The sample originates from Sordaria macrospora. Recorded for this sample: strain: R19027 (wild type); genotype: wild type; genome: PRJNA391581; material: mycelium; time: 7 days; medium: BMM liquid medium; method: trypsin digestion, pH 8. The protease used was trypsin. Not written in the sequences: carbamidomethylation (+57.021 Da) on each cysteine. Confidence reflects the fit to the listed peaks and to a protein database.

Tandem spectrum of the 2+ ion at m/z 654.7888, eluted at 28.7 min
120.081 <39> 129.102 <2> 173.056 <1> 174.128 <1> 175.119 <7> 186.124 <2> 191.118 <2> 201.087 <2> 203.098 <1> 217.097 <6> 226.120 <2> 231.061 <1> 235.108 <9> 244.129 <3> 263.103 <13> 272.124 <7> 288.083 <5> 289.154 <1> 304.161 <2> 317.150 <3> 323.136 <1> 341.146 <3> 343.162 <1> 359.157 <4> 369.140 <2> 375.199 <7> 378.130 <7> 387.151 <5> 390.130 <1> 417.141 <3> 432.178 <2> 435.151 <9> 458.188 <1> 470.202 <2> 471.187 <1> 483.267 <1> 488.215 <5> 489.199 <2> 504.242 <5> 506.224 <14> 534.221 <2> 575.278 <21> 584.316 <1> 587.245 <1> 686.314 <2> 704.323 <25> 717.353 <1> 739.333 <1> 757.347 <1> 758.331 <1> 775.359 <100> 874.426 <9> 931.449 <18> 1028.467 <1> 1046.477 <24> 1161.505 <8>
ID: FDDGVAEAEAER (confidence 99%)
PTMs: none | Share of listed intensity explained: 87% | Backbone bonds with an ion: 11 of 11 | Residues whose order the peaks leave open: none
Fragment matches: y1 = 175.119 | y2 = 304.161 | y3 = 375.199 | y4 = 504.242 | y5 = 575.278 | y6 = 704.323 | y7 = 775.359 | y8 = 874.426 | y9 = 931.449 | y10 = 1046.477 | y11 = 1161.505 | b2 = 263.103 | b3 = 378.130 | b4 = 435.151 | b5 = 534.221 | y6-H2O = 686.314 | y7-H2O = 757.347 | y7-NH3 = 758.331 | y10-H2O = 1028.467 | b4-H2O = 417.141 | b6-H2O = 587.245 | a2 = 235.108 | a5 = 506.224 | internal DG = 173.056 | internal AE = 201.087 | internal DD = 231.061 | internal DGV = 272.124 | internal DDG = 288.083 | internal DGVA = 343.162 | internal DDGV = 387.151 | imm F = 120.081